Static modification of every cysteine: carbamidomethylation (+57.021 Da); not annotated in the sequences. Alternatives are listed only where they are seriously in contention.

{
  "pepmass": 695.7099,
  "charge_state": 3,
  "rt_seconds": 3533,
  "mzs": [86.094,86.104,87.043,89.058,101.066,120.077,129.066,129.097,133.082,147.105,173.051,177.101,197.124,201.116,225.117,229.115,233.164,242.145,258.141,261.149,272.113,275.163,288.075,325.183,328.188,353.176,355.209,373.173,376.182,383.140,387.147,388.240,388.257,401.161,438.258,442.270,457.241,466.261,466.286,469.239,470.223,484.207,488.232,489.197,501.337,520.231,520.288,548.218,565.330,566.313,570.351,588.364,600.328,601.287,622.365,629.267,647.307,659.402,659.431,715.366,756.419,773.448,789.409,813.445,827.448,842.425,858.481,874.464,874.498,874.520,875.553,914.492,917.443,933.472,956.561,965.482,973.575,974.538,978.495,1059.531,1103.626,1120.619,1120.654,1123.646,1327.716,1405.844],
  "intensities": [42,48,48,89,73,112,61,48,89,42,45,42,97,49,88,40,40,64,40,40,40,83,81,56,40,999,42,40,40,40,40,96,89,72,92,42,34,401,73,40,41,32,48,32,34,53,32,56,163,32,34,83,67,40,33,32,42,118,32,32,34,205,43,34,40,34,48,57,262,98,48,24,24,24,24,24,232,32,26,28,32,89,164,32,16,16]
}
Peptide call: (pyro)-QIQLVGDDLFVTNASLLQK - toss-up, 50%; or (pyro)-QIQLVGDDLFVTNASILQK - toss-up, 50%
The sequence fits with Ile and with Leu.
Precursor neutral mass: 2084.108 Da
Peak assignments (best match): [(353.176, "b3"), (466.261, "b4"), (874.498, "y8"), (973.575, "y9"), (773.448, "y7"), (565.330, "b5"), (659.402, "y6"), (120.077, "imm. F"), (197.124, "a2"), (388.257, "y3"), (1120.619, "y10"), (225.117, "b2"), (588.364, "y5"), (401.161, "int GDDL"), (325.183, "a3"), (858.481, "y16-NH3++"), (86.094, "imm. L/I"), (376.182, "int DLF"), (229.115, "int DL"), (258.141, "y2-NH3"), (387.147, "int VGDD"), (501.337, "y4"), (756.419, "y7-NH3"), (570.351, "y5-H2O"), (622.365, "b6"), (1103.626, "y10-NH3"), (965.482, "b9")]

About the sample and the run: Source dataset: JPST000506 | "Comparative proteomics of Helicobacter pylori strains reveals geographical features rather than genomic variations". Experimental condition: organism: Helicobacter pylori. Digested with trypsin.